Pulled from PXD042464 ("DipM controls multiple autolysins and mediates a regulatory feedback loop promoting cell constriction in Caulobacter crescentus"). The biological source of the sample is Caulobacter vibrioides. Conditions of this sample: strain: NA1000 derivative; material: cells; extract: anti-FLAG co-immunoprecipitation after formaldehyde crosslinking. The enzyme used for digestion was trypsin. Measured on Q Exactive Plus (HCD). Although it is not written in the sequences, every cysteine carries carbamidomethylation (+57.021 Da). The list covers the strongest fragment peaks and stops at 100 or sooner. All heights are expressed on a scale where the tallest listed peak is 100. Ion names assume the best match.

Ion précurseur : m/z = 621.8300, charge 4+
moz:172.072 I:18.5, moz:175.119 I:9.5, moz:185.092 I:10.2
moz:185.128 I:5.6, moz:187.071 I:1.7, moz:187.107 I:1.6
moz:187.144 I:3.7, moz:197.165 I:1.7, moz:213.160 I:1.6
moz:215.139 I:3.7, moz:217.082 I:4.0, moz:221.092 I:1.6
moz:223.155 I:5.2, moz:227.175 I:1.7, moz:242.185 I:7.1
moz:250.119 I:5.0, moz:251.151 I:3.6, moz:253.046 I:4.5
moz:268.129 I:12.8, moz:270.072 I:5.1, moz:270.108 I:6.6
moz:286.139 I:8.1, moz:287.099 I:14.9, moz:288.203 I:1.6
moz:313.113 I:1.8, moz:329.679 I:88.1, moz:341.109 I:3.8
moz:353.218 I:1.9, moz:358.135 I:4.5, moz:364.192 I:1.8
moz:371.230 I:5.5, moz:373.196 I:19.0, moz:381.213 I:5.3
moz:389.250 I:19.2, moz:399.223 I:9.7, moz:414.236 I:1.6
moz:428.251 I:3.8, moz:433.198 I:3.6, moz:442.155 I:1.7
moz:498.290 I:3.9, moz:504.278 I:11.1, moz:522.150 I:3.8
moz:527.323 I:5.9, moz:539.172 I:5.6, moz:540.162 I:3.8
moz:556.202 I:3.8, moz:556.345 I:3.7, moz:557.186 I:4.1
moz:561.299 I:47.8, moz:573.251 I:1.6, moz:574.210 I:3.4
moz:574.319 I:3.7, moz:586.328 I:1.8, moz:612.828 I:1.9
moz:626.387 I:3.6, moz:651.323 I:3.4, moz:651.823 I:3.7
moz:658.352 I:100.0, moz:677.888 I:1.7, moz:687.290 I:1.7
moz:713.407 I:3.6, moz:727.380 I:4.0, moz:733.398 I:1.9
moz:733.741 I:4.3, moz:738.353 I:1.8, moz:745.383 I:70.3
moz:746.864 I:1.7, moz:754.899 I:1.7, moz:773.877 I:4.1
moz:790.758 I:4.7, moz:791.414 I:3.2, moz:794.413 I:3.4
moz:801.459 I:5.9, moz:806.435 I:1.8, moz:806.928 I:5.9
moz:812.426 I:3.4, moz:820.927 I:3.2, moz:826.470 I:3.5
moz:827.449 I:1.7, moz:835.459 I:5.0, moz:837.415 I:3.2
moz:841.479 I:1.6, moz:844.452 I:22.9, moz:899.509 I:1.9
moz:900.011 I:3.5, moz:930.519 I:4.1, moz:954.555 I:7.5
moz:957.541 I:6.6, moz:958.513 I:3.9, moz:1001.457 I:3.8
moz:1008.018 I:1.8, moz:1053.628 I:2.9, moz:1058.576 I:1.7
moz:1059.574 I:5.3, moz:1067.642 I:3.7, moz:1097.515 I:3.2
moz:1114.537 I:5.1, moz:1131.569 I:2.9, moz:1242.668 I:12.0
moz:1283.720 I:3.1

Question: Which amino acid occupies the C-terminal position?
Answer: R = arginine.

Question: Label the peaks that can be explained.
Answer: 175.119 -> y1 +R | 288.203 -> y2 +I | 389.250 -> y3 +T | 504.278 -> y4 +D | 561.299 -> y5 +G | 658.352 -> y6 +P | 329.679 -> y6(2+) | 745.383 -> y7 +S | 373.196 -> y7(2+) | 844.452 -> y8 +V | 957.541 -> y9 +L | 1058.576 -> y10 +T | 1242.668 -> y12 +PS | 835.459 -> y16(2+) | 899.509 -> y17(2+) +K | 790.758 -> y23(3+) | 172.072 -> b2 +NG | 287.099 -> b3 +D | 358.135 -> b4 +A | 574.210 -> b6 +SE | 687.290 -> b7 +I | 1001.457 -> b10 +KGE | 1114.537 -> b11 +L | 820.927 -> b16(2+) | 727.380 -> y7-H2O | 364.192 -> y7-H2O(2+) | 612.828 -> y12-H2O(2+) | 270.072 -> b3-NH3 | 341.109 -> b4-NH3 | 556.202 -> b6-H2O | 557.186 -> b6-NH3 | 1097.515 -> b11-NH3 | 185.092 -> internal PS | 187.071 -> internal DA | 187.107 -> internal VS | 187.144 -> internal TL-CO | 213.160 -> internal LV | 215.139 -> internal TL | 217.082 -> internal SE | 242.185 -> internal IK | 268.129 -> internal PST-H2O | 270.108 -> internal PGD | 286.139 -> internal PST | 353.218 -> internal EIK-H2O | 371.230 -> internal EIK | 399.223 -> internal PSTL | 414.236 -> internal KPST | 428.251 -> internal EIKG | 498.290 -> internal PSTLV | 900.011 -> y17(2+) isotope

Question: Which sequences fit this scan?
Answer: NGDASEIKGELKPSTLVSPGDTIR
Probability: 99%

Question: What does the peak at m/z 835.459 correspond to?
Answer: The peak at m/z 835.459 is the ion y16(2+), which here means the last 16 residues (GELKPSTLVSPGDTIR), charge 2+.

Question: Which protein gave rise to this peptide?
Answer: Polysaccharide export protein (CCNA_00168, A0A0H3C4L8), residues 169 to 192.